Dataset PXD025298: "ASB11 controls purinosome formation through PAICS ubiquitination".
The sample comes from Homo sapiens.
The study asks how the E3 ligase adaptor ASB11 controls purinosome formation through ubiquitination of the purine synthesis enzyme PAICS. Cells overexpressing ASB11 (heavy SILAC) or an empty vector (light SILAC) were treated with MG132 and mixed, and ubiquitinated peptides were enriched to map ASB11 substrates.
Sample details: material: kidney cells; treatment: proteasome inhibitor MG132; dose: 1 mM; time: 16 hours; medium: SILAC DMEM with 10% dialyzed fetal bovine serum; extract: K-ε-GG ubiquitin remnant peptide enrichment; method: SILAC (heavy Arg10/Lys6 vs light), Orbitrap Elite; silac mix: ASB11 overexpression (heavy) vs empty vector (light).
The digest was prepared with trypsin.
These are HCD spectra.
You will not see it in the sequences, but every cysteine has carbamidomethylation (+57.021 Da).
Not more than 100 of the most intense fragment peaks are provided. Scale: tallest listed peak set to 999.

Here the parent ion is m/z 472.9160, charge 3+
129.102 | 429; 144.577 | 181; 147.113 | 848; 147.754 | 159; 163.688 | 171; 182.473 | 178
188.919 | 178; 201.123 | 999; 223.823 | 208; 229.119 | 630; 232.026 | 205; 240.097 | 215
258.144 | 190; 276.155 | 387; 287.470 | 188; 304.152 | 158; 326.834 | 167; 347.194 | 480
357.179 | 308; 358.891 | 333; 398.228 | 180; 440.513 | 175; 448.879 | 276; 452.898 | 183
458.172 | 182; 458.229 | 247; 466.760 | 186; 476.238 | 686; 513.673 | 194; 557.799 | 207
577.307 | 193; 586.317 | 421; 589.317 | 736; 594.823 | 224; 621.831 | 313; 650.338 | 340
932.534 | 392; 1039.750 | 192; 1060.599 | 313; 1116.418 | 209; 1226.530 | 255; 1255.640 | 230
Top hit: VEQQTK(gg)LEAEK 99%
Mods: a diglycine remnant of ubiquitin on K6
Calculated monoisotopic mass: 1415.7256 Da
Matched intensity: 60%
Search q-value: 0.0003
Protein match: U6 snRNA-associated Sm-like protein LSm1 (LSM1, O15116)
Position in protein: 101-111
Protein's organism: Homo sapiens
Residues whose order the peaks leave open: V1-E2, T5-K6
Fragment matches: {"y1-H2O": 129.102, "y1": 147.113, "a2": 201.123, "b2": 229.119, "y2-H2O": 258.144, "y2": 276.155, "y3": 347.194, "b3": 357.179, "y4-H2O": 458.229, "y7++": 466.760, "y4": 476.238, "y9-NH3++": 586.317, "y5": 589.317, "y9++": 594.823, "y10-H2O++": 650.338, "y7": 932.534, "y8": 1060.599}